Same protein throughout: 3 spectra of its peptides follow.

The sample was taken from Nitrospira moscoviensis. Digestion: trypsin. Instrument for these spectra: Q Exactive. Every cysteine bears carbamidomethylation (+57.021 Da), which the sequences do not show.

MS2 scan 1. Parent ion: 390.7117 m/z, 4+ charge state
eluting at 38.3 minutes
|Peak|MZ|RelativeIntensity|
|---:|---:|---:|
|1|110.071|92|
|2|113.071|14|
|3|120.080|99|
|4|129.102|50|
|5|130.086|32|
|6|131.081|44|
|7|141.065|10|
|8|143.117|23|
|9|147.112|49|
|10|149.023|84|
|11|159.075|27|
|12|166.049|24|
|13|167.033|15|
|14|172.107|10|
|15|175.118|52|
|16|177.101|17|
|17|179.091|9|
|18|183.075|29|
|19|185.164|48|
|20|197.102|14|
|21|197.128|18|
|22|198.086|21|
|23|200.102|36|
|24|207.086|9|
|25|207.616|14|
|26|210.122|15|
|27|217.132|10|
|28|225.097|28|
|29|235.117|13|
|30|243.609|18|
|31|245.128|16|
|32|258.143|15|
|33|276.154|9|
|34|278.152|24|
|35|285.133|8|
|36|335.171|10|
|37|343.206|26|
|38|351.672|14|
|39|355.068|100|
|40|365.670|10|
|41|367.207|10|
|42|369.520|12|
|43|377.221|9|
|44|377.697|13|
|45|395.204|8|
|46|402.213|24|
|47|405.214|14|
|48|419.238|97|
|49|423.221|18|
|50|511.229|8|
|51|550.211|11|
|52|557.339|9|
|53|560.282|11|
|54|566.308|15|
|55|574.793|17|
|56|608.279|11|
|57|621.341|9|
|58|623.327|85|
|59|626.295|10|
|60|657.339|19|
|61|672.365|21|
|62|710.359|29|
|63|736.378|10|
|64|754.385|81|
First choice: AQLVGLSHPPHFEK
How sure: confident, 99%
Annotated peaks:
y1 147.112
y2 276.154
y3 423.221
y4 560.282
y5 657.339
y6 754.385
y6++ 377.697
y10++ 574.793
b2 200.102
y1-H2O 129.102
y1-NH3 130.086
y2-H2O 258.143
y3-H2O 405.214
y6-H2O 736.378
b2-NH3 183.075
a2 172.107
internal GLSH 395.204
internal PHFE 511.229
internal PPHFE 608.279
H immonium 110.071
F immonium 120.080
Probably co-isolated: ASGFPFR, charge 2, m/z 391.20; its peaks: b2 159.075, y1 175.118, y3 419.238, y4 566.308, y5 623.327, y6 710.359

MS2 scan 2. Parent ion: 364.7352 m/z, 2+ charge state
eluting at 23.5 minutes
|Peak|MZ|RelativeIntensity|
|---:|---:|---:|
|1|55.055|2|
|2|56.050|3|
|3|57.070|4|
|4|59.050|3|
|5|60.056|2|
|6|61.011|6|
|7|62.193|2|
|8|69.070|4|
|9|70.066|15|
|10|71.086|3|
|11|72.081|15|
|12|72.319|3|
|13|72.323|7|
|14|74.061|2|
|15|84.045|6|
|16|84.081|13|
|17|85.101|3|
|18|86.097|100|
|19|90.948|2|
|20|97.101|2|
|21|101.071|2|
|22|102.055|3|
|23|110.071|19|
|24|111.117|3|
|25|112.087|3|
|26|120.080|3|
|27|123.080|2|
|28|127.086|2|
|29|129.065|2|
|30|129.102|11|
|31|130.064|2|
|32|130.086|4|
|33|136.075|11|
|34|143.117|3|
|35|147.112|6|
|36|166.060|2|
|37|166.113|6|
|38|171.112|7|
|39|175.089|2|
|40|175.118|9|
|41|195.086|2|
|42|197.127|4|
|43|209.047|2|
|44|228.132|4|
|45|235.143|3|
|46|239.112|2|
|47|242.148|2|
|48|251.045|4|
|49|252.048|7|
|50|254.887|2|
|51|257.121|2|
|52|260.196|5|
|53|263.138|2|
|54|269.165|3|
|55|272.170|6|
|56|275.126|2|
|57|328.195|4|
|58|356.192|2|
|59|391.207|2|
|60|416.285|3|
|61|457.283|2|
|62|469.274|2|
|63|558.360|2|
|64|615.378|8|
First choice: LGAAGVLK
How sure: confident, 99%
Annotated peaks:
y1 147.112
y2 260.196
y4 416.285
y6 558.360
y7 615.378
b2 171.112
b3 242.148
b6 469.274
y1-H2O 129.102
y1-NH3 130.086
a2 143.117
internal GA-CO 101.071
internal GA 129.065
internal AGV 228.132
internal GAAG 257.121
V immonium 72.081
K-NH3 immonium 84.081
L/I immonium 86.097

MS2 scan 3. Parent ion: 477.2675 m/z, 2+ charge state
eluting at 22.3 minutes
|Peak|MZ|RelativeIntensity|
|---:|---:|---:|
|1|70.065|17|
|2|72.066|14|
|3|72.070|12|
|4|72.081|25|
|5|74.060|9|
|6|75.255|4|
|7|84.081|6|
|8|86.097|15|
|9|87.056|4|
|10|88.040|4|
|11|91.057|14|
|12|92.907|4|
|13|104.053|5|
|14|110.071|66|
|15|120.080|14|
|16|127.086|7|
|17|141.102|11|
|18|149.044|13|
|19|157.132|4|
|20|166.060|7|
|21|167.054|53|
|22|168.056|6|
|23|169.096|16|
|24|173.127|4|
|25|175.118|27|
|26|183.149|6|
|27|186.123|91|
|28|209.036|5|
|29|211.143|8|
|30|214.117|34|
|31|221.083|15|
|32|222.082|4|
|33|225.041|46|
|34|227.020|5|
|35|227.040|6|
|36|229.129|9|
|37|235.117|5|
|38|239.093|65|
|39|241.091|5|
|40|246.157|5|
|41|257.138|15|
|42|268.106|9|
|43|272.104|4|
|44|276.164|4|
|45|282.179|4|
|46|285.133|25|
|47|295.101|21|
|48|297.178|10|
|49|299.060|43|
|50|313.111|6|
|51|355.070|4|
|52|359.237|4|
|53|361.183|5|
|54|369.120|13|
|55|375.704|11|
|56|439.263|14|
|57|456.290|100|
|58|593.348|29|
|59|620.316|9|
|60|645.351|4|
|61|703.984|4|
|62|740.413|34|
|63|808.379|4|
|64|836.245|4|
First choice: NVFHPIAR
How sure: confident, 99%
Annotated peaks:
y1 175.118
y2 246.157
y3 359.237
y4 456.290
y5 593.348
y5++ 297.178
y6 740.413
b2 214.117
b3 361.183
y2-NH3 229.129
y4-NH3 439.263
a1 87.056
a2 186.123
internal PI-CO 183.149
internal PI 211.143
internal HP 235.117
internal FH-CO 257.138
internal PIA 282.179
internal FH 285.133
P immonium 70.065
V immonium 72.081
L/I immonium 86.097
H immonium 110.071
F immonium 120.080

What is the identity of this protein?
Anthranilate phosphoribosyltransferase (trpD, A0A0K2G7C8).

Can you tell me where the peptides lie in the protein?
LGAAGVLK (123-130), NVFHPIAR (178-185), AQLVGLSHPPHFEK (194-207).

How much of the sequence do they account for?
30 of 346 amino acid residues (9%).